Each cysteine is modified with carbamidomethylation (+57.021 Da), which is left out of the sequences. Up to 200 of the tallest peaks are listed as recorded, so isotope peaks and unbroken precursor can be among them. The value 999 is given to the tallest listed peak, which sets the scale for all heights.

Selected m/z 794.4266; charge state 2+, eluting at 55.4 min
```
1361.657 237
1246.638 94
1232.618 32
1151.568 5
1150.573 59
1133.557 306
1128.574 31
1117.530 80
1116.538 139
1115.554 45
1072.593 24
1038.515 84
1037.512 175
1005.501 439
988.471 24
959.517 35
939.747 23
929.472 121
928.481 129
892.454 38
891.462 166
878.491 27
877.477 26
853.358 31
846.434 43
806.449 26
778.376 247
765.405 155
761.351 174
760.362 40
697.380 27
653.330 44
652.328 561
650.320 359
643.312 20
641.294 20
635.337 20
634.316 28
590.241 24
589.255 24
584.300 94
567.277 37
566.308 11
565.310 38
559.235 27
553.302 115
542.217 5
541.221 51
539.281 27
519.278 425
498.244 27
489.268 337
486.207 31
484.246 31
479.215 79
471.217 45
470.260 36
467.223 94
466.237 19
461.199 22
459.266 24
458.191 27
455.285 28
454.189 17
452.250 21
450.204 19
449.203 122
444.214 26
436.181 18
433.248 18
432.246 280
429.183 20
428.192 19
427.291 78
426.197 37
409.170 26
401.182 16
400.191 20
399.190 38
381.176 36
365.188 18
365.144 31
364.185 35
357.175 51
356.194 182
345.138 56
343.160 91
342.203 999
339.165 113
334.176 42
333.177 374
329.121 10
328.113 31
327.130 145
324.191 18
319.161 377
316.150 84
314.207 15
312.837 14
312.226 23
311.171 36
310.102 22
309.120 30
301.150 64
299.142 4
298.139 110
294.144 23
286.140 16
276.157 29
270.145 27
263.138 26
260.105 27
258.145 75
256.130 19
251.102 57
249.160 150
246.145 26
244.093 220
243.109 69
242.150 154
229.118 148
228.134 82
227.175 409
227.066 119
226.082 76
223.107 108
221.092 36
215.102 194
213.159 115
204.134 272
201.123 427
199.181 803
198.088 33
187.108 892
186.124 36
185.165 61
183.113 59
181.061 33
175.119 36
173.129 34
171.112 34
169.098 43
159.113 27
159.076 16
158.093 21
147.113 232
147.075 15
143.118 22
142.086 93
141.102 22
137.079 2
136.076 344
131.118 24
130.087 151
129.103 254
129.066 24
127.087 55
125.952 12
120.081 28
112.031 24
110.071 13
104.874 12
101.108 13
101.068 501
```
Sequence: LLDIQNLQMSVGEK (very high, 99%)
Intensity explained: 54%
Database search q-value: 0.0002
Protein: FeS assembly ATPase SufC (sufC, S6A065)
Observed mass: 1586.839 Da
Explained peaks:
  101.11 Imm-K
  129.10 y1-H2O
  130.09 y1-NH3
  147.11 y1
  159.11 int(SV-CO)
  169.10 int(SV-H2O)
  187.11 int(SV)
  199.18 a2
  201.12 int(LD-CO)
  227.18 b2
  228.13 int(NL)
  229.12 int(LD)
  242.15 int(IQ)
  243.11 int(QN)
  258.15 y2-H2O
  260.11 int(QM)
  276.16 y2
  286.14 int(VGE)
  314.21 a3
  316.15 y3-NH3
  324.19 b3-H2O
  333.18 y3
  342.20 b3
  356.19 int(IQN)
  357.18 int(DIQ)
  381.18 y7-NH3^2+
  427.29 a4
  432.25 y4
  433.25 y4 iso1
  455.29 b4
  470.26 int(LDIQ)
  471.22 int(DIQN)
  519.28 y5
  567.28 y10^2+
  650.32 y6
  697.38 b6
  760.36 y7-H2O
  761.35 y7-NH3
  778.38 y7
  891.46 y8
  988.47 y9-NH3
  1005.50 y9
  1115.55 y10-H2O
  1116.54 y10-NH3
  1133.56 y10
  1246.64 y11
  1361.66 y12
Probable co-eluting peptide: DVQDTVYIYGIDGK (2+), giving y2 204.13, b2 215.10, y3 319.16, b3 343.16, b4 458.19, y5 489.27, b5 559.24, y6 652.33, y8 928.48

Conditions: Comparative genomics of bovine digital dermatitis treponemes, human treponemes and a bovine gastrointestinal treponeme, supported by shotgun proteomics of the sequenced strains grown in routine culture. Proteomes were used to confirm expression of genes unique to bovine strains, such as the phosphate utilisation cluster and the mannuronic acid sugar pathway. Conditions of this sample: organism: Treponema pedis; material: cell pellet. Protein digestion was performed with trypsin. Instrument used: Q Exactive.